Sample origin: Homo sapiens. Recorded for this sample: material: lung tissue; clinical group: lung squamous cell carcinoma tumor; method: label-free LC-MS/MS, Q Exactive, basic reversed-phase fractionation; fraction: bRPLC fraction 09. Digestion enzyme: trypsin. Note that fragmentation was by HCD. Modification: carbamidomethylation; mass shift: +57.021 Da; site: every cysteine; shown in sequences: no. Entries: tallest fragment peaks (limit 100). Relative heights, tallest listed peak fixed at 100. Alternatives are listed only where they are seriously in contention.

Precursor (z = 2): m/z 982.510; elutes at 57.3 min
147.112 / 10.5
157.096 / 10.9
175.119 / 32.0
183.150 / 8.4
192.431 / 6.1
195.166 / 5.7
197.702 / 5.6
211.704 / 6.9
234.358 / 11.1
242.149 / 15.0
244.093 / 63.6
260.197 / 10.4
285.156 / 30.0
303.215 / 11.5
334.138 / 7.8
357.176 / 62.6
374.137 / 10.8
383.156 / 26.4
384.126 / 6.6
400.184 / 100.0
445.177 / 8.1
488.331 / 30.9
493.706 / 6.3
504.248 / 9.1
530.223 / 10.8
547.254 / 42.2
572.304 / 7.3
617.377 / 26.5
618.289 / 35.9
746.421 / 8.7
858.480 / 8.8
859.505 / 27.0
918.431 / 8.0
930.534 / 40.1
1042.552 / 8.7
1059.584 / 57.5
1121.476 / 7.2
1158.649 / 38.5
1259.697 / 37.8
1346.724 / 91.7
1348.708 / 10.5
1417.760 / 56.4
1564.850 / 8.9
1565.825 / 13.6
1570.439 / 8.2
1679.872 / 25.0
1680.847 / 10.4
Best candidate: [Carbamyl]-LQDFASTVEALEEGKKR (almost certain)
Mods: carbamylation on the N-terminus
Calculated mass: 1963.0011 Da
Bonds covered: 15 of 16
Protein: Myosin-11 (MYH11, P35749)
Protein positions: 1380-1396
Organism: Homo sapiens
Order not shown by the fragments: G14-K15
Ion assignments: 400.18 (b3+), 1346.72 (y12+), 244.09 (QD internal), 1059.58 (y9+), 1417.76 (y13+), 547.25 (b4+), 930.53 (y8+), 1158.65 (y10+), 1259.70 (y11+), 618.29 (b5+), 175.12 (y1+), 488.33 (y4+), 285.16 (b2+), 859.51 (y7+), 617.38 (y5+), 383.16 (b3-NH3+), 1679.87 (y15+), 303.22 (y2+), 157.10 (b1+), 530.22 (b4-NH3+), 1564.85 (y14+), 1042.55 (y9-NH3+), 746.42 (y6+), 334.14 (DFA internal)